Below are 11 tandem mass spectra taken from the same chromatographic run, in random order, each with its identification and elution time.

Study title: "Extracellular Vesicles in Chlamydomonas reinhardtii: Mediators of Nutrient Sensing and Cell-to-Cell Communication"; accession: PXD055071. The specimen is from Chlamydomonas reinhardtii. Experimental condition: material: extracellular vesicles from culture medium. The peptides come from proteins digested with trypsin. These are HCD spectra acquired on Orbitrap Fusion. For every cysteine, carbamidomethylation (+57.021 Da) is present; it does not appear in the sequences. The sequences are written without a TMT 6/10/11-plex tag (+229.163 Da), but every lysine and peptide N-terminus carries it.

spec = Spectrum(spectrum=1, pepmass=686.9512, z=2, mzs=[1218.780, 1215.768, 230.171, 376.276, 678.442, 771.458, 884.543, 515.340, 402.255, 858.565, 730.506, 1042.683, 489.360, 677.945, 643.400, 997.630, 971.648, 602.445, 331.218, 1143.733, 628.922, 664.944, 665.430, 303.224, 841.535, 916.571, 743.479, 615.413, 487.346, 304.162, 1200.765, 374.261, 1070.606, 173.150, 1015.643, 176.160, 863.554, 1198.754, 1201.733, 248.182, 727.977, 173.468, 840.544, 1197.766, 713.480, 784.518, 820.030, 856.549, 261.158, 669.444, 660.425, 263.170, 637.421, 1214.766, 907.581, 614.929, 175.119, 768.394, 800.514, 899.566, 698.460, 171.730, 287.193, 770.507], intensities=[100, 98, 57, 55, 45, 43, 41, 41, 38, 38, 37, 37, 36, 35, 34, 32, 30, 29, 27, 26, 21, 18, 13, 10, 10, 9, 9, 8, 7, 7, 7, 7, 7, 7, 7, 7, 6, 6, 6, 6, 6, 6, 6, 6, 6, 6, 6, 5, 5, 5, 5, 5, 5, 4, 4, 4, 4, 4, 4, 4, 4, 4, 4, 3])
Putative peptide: TALQQLLK (confidence 99%)
Assigned peaks: whole tag 230.17, a1 303.22, b1 331.22, a2 374.26, y1 376.28, b2 402.26, a3 487.35, y2 489.36, b3 515.34, y3 602.45, b4 643.40, prec-18^2 677.95, prec-17^2 678.44, y4-17 713.48, y4 730.51, b5 771.46, y5-17 841.54, a6 856.55, y5 858.57, b6 884.54, y6 971.65, b7 997.63, y7 1042.68
Elution time: 28.4 minutes

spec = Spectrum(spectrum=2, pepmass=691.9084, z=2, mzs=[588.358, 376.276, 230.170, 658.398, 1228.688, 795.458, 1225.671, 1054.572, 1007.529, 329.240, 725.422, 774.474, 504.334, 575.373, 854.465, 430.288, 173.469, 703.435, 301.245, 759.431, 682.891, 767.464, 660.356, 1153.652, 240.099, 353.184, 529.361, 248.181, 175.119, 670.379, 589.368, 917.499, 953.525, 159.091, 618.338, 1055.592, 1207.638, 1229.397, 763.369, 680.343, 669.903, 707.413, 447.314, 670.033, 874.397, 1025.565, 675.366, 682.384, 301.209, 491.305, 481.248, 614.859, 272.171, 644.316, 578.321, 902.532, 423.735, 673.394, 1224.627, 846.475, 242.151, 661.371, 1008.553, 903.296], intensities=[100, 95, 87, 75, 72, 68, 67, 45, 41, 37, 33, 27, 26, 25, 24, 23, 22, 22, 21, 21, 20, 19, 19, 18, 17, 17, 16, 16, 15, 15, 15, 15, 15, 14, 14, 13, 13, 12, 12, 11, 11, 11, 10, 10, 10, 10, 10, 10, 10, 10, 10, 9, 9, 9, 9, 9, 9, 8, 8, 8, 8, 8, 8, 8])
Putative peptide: VTVEHPDK (confidence 99%)
Assigned peaks: whole tag 230.17, a1 301.25, b1 329.24, y1 376.28, b2 430.29, y2 491.31, b3 529.36, y3 588.36, b4 658.40, prec-18^2 682.89, y4-18 707.41, y4 725.42, a5 767.46, b5 795.46, y5 854.47, y6 953.53, b7 1007.53, y7 1054.57
Elution time: 10.8 minutes

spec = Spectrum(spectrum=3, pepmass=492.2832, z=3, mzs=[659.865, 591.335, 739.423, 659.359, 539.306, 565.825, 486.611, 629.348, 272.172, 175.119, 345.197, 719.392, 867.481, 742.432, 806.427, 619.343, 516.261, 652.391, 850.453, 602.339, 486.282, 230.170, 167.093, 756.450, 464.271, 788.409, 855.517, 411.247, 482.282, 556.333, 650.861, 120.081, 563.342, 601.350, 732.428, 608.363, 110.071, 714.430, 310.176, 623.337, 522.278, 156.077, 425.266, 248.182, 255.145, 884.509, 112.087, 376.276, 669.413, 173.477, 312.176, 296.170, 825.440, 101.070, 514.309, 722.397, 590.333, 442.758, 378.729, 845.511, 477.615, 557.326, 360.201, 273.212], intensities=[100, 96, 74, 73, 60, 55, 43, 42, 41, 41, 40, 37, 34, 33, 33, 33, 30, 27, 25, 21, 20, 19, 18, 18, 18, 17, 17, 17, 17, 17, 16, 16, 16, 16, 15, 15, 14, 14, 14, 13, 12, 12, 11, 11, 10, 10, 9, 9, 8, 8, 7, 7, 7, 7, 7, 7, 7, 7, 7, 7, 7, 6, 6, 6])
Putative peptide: DFVQSLQRPR (confidence 99%)
Assigned peaks: imm Q 101.07, imm R-17 112.09, imm F 120.08, y1 175.12, whole tag 230.17, y2-17 255.15, y2 272.17, b1 345.20, y6^2 378.73, y3-17 411.25, y7^2 442.76, a2 464.27, prec-18^3 486.28, prec-17^3 486.61, y4-17 539.31, y4 556.33, a3 563.34, y9^2 565.83, b3 591.34, b8^2 602.34, b9^2 650.86, y5-17 652.39, y5 669.41, b4 719.39, y6-17 739.42, y6 756.45, b5-18 788.41, b5 806.43, y7-17 867.48, y7 884.51
Elution time: 16.7 minutes

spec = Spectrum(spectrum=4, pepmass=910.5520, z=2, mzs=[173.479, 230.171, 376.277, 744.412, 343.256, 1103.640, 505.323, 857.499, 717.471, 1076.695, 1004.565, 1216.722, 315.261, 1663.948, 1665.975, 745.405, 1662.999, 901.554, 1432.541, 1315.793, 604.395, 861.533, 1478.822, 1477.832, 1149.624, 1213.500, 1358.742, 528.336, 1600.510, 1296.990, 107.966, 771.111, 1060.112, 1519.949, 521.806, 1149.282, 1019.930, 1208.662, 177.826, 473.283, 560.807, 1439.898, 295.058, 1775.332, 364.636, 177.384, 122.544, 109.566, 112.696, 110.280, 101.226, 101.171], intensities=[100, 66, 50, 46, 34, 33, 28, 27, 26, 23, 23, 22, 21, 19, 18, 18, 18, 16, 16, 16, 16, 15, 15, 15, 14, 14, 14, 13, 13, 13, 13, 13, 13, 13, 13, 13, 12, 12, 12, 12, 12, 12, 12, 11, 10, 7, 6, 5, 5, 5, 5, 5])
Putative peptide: IQGTDLFVLVEK (confidence 99%)
Assigned peaks: whole tag 230.17, a1 315.26, b1 343.26, y1 376.28, y2 505.32, b3 528.34, y3 604.40, y4 717.47, b5 744.41, b6 857.50, prec-18^2 901.55, b7 1004.57, y7 1076.70, b8 1103.64, b9 1216.72, b10 1315.79
Elution time: 35.6 minutes

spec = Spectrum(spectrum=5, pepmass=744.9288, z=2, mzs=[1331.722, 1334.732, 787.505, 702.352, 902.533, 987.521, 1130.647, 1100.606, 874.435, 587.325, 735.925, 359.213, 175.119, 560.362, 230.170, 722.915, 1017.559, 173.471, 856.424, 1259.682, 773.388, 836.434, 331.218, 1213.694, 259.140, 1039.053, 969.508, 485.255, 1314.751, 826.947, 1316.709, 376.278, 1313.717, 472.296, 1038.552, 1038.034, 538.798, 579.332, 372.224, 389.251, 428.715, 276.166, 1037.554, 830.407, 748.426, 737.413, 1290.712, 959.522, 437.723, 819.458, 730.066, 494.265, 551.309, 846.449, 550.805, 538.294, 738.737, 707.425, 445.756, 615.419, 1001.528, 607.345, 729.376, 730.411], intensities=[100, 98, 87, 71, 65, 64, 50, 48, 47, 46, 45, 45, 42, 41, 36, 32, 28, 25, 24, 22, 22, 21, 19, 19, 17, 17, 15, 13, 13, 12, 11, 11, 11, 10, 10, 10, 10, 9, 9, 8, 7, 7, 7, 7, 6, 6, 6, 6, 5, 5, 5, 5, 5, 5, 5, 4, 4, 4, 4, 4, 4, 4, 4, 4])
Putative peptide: ELDDATLLLTR (confidence 99%)
Assigned peaks: y1 175.12, whole tag 230.17, y2-17 259.14, y2 276.17, a1 331.22, b1 359.21, y3-17 372.22, y3 389.25, b2 472.30, b3 587.33, y5 615.42, b4 702.35, prec-18^2 735.93, b5 773.39, y7 787.51, b6-18 856.42, b6 874.44, y8 902.53, a7 959.52, b7-18 969.51, b7 987.52, y9 1017.56, b8 1100.61, y10 1130.65, b9 1213.69
Elution time: 28.8 minutes

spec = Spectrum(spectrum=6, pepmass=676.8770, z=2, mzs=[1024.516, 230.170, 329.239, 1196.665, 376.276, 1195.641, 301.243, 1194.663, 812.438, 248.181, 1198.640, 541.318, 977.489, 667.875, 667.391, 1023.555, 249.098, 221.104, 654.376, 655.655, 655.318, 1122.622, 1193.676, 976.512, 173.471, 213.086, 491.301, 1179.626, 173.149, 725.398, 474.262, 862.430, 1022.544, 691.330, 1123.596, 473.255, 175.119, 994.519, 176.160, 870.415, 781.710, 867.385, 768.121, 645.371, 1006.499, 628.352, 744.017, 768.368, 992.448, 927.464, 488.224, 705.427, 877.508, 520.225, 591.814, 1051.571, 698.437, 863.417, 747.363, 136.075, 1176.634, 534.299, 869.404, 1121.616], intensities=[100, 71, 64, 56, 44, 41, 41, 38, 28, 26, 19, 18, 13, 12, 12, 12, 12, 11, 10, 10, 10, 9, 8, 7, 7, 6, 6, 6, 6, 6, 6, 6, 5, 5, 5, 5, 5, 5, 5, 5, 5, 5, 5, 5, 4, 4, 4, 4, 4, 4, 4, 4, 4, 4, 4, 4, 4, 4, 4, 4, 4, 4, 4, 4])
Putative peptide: VPDSAYDK (confidence 99%)
Assigned peaks: imm Y 136.08, int PD 213.09, whole tag 230.17, a1 301.24, b1 329.24, y1 376.28, y2 491.30, b3 541.32, b4 628.35, prec-18^2 667.88, y4 725.40, y5 812.44, y6 927.46, b7 977.49, y7-18 1006.50, y7 1024.52
Elution time: 14.8 minutes

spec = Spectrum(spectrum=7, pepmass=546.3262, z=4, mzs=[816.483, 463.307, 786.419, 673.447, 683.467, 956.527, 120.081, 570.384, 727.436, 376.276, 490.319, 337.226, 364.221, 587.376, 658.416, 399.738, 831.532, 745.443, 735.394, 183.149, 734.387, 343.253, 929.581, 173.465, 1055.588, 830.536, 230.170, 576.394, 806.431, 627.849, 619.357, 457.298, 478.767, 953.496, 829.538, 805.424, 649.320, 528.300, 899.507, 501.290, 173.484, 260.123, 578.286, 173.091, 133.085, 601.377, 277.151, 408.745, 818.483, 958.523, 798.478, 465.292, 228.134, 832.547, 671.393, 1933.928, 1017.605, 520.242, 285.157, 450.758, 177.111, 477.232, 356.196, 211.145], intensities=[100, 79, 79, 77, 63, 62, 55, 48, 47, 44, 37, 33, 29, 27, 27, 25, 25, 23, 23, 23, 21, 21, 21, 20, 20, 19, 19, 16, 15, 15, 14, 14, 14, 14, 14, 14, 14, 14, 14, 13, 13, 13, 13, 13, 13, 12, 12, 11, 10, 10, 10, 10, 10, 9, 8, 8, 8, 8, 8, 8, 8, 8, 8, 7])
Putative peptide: VGDLGDLGVQAVGVPISK (confidence 99%)
Assigned peaks: int AVG 228.13, whole tag 230.17, int GVQ 285.16, y4^2 337.23, int GVQA 356.20, y1 376.28, y2 463.31, b3 501.29, y3 576.39, b5 671.39, y4 673.45, b6 786.42, y6 829.54, b7 899.51, b8 956.53, b9 1055.59
Elution time: 32.8 minutes

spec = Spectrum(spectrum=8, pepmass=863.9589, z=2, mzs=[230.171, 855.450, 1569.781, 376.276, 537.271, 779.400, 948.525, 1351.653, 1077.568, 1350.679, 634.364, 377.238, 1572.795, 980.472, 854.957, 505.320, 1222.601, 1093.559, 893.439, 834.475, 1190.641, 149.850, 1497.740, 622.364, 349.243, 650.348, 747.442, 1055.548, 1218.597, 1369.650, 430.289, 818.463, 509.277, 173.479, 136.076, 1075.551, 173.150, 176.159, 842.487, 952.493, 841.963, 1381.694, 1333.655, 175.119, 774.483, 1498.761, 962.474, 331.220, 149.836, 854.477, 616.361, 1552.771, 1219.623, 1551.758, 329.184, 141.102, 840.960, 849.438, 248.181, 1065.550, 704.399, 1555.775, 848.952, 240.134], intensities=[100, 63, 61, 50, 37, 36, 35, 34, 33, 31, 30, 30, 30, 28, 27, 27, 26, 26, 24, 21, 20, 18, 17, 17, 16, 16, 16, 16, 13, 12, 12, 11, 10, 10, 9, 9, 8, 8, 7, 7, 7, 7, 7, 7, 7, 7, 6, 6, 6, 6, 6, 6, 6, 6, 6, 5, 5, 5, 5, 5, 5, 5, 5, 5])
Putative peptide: FCIENSIEEK (confidence 99%)
Assigned peaks: whole tag 230.17, a1 349.24, y1 376.28, b1 377.24, y2 505.32, a2 509.28, b2 537.27, y3-18 616.36, a3 622.36, y3 634.36, b3 650.35, y4 747.44, b4 779.40, y5 834.48, prec-18^2 854.96, prec-17^2 855.45, b5 893.44, y6 948.53, b6-18 962.47, b6 980.47, b7-18 1075.55, y7 1077.57, b7 1093.56, y8 1190.64, b8 1222.60, b9-18 1333.66, y9 1350.68, b9 1351.65
Elution time: 25.1 minutes

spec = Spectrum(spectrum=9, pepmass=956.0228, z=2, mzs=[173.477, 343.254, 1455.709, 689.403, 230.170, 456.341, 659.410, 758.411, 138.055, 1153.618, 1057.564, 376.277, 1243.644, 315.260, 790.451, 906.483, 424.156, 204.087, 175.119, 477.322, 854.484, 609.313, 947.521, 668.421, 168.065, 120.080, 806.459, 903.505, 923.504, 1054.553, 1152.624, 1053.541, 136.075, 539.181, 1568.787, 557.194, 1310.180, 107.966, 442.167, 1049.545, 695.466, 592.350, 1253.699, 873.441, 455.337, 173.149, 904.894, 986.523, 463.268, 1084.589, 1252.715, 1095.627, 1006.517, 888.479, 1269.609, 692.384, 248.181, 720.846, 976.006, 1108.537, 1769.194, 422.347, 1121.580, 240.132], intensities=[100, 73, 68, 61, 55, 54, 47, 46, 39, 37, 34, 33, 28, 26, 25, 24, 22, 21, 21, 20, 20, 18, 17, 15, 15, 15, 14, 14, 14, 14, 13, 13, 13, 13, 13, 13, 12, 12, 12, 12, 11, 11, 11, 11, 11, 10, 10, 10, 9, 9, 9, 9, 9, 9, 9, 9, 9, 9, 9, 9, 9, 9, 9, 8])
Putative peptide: LLPDADALDVALANDR (confidence 99%)
Assigned peaks: y1 175.12, whole tag 230.17, a1 315.26, b1 343.25, b2 456.34, b4 668.42, y7 758.41, b6 854.48, y8 873.44, prec-17^2 947.52, y9 986.52, y10 1057.56, b9 1153.62, y12 1243.64, b10 1252.72, y14 1455.71, y15 1568.79
Elution time: 33.6 minutes

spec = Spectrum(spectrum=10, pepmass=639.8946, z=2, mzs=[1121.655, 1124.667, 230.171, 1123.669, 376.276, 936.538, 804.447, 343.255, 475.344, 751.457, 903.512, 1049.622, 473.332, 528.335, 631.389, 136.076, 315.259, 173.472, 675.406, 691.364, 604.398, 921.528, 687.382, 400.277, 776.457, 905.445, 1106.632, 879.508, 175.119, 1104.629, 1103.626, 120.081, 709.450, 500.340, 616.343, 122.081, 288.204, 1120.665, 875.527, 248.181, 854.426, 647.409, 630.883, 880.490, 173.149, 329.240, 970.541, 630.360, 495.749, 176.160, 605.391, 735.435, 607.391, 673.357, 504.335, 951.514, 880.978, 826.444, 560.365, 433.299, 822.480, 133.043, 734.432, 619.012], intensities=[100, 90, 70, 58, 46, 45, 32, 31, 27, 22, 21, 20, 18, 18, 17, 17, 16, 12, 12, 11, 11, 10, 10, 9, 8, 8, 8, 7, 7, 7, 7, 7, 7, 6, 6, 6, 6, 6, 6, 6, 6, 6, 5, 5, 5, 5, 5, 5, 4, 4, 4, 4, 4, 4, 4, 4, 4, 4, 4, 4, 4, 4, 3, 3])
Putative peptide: LGQFEVK (confidence 99%)
Assigned peaks: imm F 120.08, whole tag 230.17, a1 315.26, b1 343.26, y1 376.28, b2 400.28, y2 475.34, a3 500.34, b3 528.34, prec-17^2 631.39, a4 647.41, b4 675.41, y4-17 734.43, y4 751.46, a5 776.46, b5 804.45, y5 879.51, b6 903.51, y6 936.54
Elution time: 23.7 minutes

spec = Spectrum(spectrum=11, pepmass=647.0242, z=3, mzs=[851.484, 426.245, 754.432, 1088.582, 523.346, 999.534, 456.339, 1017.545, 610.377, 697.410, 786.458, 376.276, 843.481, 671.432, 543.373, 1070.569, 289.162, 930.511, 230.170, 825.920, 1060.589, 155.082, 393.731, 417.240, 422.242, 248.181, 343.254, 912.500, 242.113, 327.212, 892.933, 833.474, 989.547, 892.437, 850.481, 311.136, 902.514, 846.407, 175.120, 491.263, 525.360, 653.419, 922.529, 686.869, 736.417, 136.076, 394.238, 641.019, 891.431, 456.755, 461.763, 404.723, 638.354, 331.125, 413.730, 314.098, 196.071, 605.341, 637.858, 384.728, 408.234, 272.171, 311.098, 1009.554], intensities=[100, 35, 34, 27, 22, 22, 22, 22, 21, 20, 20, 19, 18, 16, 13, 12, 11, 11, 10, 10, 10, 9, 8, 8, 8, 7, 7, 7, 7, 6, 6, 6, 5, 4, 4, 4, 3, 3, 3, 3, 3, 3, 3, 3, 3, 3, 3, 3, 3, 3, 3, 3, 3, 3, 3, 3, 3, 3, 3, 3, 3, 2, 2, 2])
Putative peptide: LLSQDGSSAPGSSFK (confidence 99%)
Assigned peaks: int PG 155.08, whole tag 230.17, int PGS 242.11, int SQD 331.13, b1 343.25, y1 376.28, y6-18^2 417.24, y6^2 426.25, b2 456.34, y7^2 461.76, y2 523.35, b3-18 525.36, b3 543.37, y3 610.38, prec-18^3 641.02, b4-18 653.42, b4 671.43, y4 697.41, y5-18 736.42, y5 754.43, b5 786.46, y6-18 833.47, b6 843.48, y6 851.48, a7 902.51, b7-18 912.50, y7 922.53, b7 930.51, a8 989.55, b8-18 999.53, y8 1009.55, b8 1017.55, a9 1060.59, b9-18 1070.57, b9 1088.58
Elution time: 22.0 minutes